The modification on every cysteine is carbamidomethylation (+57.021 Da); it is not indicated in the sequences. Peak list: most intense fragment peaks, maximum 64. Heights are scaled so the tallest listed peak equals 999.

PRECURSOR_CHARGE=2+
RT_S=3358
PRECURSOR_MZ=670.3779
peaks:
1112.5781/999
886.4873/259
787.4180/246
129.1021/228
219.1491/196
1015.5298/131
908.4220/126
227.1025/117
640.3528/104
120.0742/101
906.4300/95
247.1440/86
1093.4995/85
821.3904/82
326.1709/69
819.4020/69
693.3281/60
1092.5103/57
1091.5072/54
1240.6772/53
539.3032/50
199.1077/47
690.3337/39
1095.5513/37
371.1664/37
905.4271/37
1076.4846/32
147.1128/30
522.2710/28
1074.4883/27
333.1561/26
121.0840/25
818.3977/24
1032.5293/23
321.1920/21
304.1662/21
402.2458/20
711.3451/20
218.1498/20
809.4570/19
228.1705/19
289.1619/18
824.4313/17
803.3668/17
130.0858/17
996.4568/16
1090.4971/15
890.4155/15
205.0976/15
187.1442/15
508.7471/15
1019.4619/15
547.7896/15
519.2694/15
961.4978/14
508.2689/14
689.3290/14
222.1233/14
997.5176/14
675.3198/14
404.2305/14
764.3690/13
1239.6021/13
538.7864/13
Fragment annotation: y2 289.1619 | y3 402.2458 | y4 539.3032 | y5 640.3528 | y6 787.4180 | y7 886.4873 | y8 1015.5298 | y8++ 508.2689 | y9 1112.5781 | y10 1240.6772 | b2 228.1705 | y8-H2O 997.5176 | y9-NH3 1095.5513 | y9-H2O++ 547.7896 | PE-CO internal 199.1077 | VF-CO internal 219.1491 | PE internal 227.1025 | VF internal 247.1440 | PEV internal 326.1709 | PEVFTH internal 711.3451
Top candidate: VKPEVFTHINR
Conf.: near certain, 99%
Alternative assignments: n/a
PTMs: none
Chemical formula: C61H98N18O16
Calculated monoisotopic mass: 1338.7408 Da
Precursor mass error: +0.3 ppm
Share of listed intensity explained: 60%
Bonds covered: 9 of 10
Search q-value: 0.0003
Precursor neutral mass: 1338.741 Da
Order not fixed by the main ion series: N10-R11

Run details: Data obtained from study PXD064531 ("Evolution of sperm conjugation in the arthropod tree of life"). Recorded for this sample: organism: Cuerna striata; material: spermatostyles (pooled from several males); extract: SDS-PAGE gel slice, in-gel tryptic digest; fraction: gel slice 3. Peptides were generated by digestion with trypsin. Instrument used: Orbitrap Fusion Lumos.